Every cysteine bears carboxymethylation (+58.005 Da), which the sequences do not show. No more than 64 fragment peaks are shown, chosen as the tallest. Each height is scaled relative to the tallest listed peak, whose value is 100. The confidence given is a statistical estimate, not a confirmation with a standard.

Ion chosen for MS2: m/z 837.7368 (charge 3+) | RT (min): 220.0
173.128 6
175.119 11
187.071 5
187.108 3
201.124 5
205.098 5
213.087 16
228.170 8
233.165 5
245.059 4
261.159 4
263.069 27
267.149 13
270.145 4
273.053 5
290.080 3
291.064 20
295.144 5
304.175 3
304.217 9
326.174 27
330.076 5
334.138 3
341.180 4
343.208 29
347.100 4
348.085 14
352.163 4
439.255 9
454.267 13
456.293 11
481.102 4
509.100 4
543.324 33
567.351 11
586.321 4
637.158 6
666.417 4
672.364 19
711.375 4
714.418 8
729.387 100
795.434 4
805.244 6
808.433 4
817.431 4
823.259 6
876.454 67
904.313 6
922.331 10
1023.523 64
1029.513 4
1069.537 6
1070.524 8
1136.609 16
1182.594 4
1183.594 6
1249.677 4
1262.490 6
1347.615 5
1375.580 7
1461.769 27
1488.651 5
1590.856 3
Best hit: CEGCQSVVKPDIIFFGESLPAR
Certainty: very high, 99%
Modified residues: only the fixed ones
Elemental formula: C110H171N27O36S2
Calculated mass: 2510.1821 Da
Intensity explained: 85%
Precursor neutral mass: 2510.189 Da
Residues whose order the peaks leave open: C1-E2, S6-V7, P10-D11, P20-A21
Peak identities: 175.12 is y1, 343.21 is y3, 456.29 is y4, 543.32 is y5, 672.36 is y6, 729.39 is y7, 876.45 is y8, 1023.52 is y9, 1136.61 is y10, 1249.68 is y11, 1461.77 is y13, 795.43 is y14++, 291.06 is b2, 348.09 is b3, 509.10 is b4, 637.16 is b5, 823.26 is b7, 922.33 is b8, 1262.49 is b11, 1375.58 is b12, 1488.65 is b13, 711.38 is y7-H2O, 273.05 is b2-H2O, 330.08 is b3-H2O, 805.24 is b7-H2O, 904.31 is b8-H2O, 263.07 is a2, 481.10 is a4, 173.13 is int(SL-CO), 187.07 is int(EG), 187.11 is int(SV), 201.12 is int(SL), 205.10 is int(FG), 213.09 is int(PD), 228.17 is int(VK), 233.17 is int(IF-CO), 261.16 is int(IF), 267.15 is int(FF-CO), 290.08 is int(CQ), 295.14 is int(FF), 334.14 is int(FGE), 341.18 is int(KPD), 347.10 is int(GCQ), 352.16 is int(FFG), 439.26 is int(PDII), 454.27 is int(KPDI), 586.32 is int(PDIIF)

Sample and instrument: Species listed for the study: Callithrix jacchus and Mus musculus. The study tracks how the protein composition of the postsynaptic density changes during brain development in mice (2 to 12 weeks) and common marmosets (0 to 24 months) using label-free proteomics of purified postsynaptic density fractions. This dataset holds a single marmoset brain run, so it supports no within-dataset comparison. The sample: health: normal; time: adult; extract: postsynaptic density fraction. The protein sample was treated with trypsin for digestion. MS2 spectra: HCD, acquired on Q Exactive HF-X.